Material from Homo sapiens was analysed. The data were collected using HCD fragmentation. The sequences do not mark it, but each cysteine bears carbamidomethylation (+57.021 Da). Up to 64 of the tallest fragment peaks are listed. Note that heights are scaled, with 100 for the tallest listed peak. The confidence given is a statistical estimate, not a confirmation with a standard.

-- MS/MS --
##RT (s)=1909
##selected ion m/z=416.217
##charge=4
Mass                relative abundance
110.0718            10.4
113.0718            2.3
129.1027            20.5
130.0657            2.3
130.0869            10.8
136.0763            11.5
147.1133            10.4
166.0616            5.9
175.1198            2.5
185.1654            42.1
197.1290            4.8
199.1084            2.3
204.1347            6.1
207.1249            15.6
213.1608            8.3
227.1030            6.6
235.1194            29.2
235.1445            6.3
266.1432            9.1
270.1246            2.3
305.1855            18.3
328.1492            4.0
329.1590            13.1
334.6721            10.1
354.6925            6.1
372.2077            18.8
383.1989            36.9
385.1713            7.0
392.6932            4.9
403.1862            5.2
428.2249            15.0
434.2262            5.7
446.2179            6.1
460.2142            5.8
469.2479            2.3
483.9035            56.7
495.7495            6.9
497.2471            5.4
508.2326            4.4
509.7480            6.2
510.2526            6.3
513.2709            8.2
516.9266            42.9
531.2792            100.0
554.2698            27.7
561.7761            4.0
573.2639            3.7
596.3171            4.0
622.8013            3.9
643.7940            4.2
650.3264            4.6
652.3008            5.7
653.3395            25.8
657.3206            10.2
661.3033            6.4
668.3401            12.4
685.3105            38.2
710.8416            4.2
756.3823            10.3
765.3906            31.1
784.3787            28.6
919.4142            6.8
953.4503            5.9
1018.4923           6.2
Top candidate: IVGRDPAGMPHPETGK, very strong, 99%
Chemical formula: C71H116N22O22S; Calculated monoisotopic mass: 1660.8355 Da; Bonds covered: 10 of 15; Protein match: Bifunctional 3'-phosphoadenosine 5'-phosphosulfate synthase 1 (PAPSS1, O43252); Measured neutral mass: 1660.839 Da; Residues whose order the peaks leave open: G3-A7, G8-M9
What each peak is:
m/z 147.11: y1
m/z 204.13: y2
m/z 305.19: y3
m/z 434.23: y4
m/z 531.28: y5
m/z 266.14: y5 2+
m/z 668.34: y6
m/z 334.67: y6 2+
m/z 765.39: y7
m/z 383.20: y7 2+
m/z 953.45: y9
m/z 483.90: y14 3+
m/z 516.93: y15 3+
m/z 213.16: b2
m/z 129.10: y1-H2O
m/z 130.09: y1-NH3
m/z 513.27: y5-H2O
m/z 650.33: y6-H2O
m/z 185.17: a2
m/z 199.11: PE-CO internal
m/z 207.12: PH-CO internal
m/z 227.10: PE internal
m/z 235.12: PH internal
m/z 328.15: PET internal
m/z 329.16: GRD internal
m/z 385.17: PETG internal
m/z 428.22: VGRD internal
m/z 110.07: Imm-H